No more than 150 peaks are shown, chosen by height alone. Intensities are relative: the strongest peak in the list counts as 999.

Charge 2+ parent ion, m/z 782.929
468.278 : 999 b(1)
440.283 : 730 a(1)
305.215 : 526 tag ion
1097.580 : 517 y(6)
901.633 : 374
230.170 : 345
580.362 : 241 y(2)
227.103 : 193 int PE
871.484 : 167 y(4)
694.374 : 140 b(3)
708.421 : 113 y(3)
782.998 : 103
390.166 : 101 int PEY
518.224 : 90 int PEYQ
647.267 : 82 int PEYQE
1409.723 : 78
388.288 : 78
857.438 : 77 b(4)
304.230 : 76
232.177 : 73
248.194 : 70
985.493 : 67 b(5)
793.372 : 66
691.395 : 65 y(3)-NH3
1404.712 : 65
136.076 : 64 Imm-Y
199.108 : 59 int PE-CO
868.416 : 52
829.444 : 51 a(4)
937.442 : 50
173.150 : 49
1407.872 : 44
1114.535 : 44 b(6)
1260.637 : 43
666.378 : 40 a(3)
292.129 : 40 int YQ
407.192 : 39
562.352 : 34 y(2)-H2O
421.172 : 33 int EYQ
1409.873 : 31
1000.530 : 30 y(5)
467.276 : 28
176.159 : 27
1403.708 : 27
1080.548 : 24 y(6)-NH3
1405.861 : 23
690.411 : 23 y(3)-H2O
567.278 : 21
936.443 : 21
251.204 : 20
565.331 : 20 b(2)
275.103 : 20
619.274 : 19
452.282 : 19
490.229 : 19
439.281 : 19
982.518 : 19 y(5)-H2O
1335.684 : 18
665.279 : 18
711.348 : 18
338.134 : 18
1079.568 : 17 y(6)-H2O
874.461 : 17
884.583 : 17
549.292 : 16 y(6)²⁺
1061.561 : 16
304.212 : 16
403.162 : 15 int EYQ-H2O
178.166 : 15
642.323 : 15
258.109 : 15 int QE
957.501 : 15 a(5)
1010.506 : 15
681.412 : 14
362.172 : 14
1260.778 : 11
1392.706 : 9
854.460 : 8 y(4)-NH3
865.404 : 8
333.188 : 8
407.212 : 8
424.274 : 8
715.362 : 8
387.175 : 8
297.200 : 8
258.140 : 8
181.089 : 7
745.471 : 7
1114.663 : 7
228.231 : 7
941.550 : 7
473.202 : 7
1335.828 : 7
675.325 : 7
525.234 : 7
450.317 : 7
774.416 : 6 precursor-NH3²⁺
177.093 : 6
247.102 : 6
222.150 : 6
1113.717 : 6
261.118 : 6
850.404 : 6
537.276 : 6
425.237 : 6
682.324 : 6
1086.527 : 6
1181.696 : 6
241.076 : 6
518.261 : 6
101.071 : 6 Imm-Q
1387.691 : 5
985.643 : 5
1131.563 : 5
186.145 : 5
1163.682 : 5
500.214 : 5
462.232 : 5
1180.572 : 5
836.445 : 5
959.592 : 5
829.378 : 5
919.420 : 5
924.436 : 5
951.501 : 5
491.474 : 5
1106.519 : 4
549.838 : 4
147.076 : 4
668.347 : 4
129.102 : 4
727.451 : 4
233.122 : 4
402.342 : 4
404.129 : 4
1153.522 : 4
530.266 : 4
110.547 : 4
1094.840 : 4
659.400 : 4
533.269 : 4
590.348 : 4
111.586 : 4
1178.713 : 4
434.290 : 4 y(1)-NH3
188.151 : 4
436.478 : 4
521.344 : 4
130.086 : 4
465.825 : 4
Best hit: [TMTpro]-YPEYQEK[TMTpro]
How sure: almost certain
Elemental formula: C60[13C]14H111N11[15N]4O21 | Theoretical neutral mass: 1563.8430 Da | Explained intensity: 65% | Cleavages seen: 6 of 6 | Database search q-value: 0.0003 | Source protein: Ultra-long-chain fatty acid omega-hydroxylase (CYP4F22, Q6NT55) | Precursor neutral mass: 1563.843 Da | Stretches of unproven order: none

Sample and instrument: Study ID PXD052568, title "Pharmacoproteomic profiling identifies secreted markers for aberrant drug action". Organism: Homo sapiens. Secretome or cell samples prepared by SP3 with trypsin/LysC digestion, TMT or TMTpro labelling, and high-pH reversed-phase fractionation. Nano-LC C18 (50 cm) separation, data-dependent HCD on Q Exactive or Orbitrap Fusion Lumos. Conditions of this sample: strain: HepaRG. Protease for the digest: trypsin.